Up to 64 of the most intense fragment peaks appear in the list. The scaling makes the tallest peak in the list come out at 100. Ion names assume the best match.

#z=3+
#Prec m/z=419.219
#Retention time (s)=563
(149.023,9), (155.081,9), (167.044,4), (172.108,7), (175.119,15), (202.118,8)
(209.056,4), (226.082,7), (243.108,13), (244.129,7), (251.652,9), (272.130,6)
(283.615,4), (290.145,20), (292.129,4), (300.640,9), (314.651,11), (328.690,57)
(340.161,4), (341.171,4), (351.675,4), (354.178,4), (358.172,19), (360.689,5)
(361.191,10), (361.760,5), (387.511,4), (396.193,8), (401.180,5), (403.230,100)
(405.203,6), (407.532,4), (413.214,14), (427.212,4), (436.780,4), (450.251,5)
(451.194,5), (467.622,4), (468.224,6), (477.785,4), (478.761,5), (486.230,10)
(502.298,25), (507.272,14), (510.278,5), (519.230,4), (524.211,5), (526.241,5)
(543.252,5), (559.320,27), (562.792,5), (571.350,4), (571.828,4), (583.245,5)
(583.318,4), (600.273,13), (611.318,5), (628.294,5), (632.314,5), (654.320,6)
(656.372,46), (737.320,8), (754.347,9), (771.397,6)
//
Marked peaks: y1 (175.119), y2 (290.145), y3 (403.230), y3++ (202.118), y4 (502.298), y4++ (251.652), y5 (559.320), y6 (656.372), y6++ (328.690), y7 (771.397), y8++ (507.272), b2 (243.108), b4 (600.273), b4++ (300.640), b6 (754.347), b7++ (427.212), y9-NH3++ (562.792), b2-NH3 (226.082), b3-NH3 (468.224), b4-NH3 (583.245), b4-NH3++ (292.129), b5-H2O++ (340.161), b6-NH3 (737.320), parent-H2O+++ (413.214), internal-PG (155.081), internal-K[+114.0429]D (358.172), internal-QK[+114.0429]D (486.230)
Candidate: NQK[+114.0429]DPGVLDR
Chance of being right: 99%
Could also be: n/a
Share of listed intensity explained: 70% | Bond coverage: 8 of 9 | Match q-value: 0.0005 | Protein: Protein S100-A11 (S100A11, P31949) | Protein positions: 53-62 | Species: Homo sapiens | Precursor neutral mass: 1254.635 Da

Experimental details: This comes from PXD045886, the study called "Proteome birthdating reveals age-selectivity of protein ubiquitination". Biological source: Homo sapiens. Cell lysis in urea, trypsin or Lys-C digestion (S-Trap), optional Ke-GG antibody enrichment of ubiquitin remnant peptides or high-pH StageTip fractionation; nanoLC C18 120 min gradient on Orbitrap Fusion Lumos, DDA with 500K MS1 for NeuCode quantification. Sample conditions: treatment: vehicle (DMSO). The proteins had been digested by trypsin. Acquired on Orbitrap Fusion Lumos with HCD.